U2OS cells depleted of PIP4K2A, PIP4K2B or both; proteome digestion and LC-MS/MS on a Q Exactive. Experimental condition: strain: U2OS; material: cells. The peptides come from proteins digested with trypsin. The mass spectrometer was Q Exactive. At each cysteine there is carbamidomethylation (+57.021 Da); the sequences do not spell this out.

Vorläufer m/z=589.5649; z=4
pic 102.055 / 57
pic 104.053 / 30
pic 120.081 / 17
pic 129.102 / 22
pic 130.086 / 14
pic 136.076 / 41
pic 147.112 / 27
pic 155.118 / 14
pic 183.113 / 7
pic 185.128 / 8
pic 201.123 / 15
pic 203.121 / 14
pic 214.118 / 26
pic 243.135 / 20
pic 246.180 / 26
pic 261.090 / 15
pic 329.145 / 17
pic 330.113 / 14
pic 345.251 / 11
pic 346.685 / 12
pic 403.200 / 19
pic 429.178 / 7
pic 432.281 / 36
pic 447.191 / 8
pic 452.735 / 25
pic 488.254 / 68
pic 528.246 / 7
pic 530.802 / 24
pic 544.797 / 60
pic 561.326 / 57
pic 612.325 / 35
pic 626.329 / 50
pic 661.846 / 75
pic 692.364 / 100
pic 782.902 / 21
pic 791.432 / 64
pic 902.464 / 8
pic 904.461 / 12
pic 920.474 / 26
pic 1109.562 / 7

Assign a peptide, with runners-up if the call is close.
VNDKNPHVALYALEVMESVVK, probability 99%

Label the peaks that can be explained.
y1: 147.112
y2: 246.180
y3: 345.251
y4: 432.281
y5: 561.326
y6: 692.364
y6 2+: 346.685
y7: 791.432
y8: 920.474
b2: 214.118
b3: 329.145
b7 2+: 403.200
b8: 904.461
b8 2+: 452.735
b9 2+: 488.254
b10 2+: 544.797
b11 2+: 626.329
b12 2+: 661.846
b14 2+: 782.902
y1-H2O: 129.102
y1-NH3: 130.086
y8-H2O: 902.464
int AL: 185.128
int LE: 243.135
int ME: 261.090
int VMES: 447.191
Imm-E: 102.055
Imm-M: 104.053
Imm-Y: 136.076

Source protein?
Hepatocyte growth factor-regulated tyrosine kinase substrate (HGS, O14964), residues 53 to 73.

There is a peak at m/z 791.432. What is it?
m/z 791.432, ion y7, the last 7 residues (VMESVVK), charge 1+.

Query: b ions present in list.
b2, b3, b7, b8, b9, b10, b11, b12 and b14.

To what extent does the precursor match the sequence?
From the calculated m/z, 589.5649, an error of 0.0 ppm follows.